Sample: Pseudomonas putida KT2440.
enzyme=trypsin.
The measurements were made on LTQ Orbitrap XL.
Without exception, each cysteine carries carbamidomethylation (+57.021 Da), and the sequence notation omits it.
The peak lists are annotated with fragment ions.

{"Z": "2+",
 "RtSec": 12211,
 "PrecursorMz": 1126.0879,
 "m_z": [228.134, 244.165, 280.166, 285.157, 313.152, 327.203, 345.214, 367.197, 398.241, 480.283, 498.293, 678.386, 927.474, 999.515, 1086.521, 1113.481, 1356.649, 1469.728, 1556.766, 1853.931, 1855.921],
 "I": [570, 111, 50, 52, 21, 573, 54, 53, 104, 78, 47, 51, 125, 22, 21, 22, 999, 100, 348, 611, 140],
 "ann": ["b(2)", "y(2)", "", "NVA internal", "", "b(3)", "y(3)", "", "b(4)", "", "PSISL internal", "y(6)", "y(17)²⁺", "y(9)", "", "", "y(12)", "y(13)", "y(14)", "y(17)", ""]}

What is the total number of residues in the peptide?
The peptide has 21 residues.

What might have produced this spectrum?
LNVAPSISLPMEASYGYITPK
Conf.: firm

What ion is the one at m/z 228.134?
mz=228.134; ion=b(2); description=the first 2 residues (LN), charge 1+

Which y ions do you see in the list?
y2, y3, y6, y9, y12, y13, y14 and y17.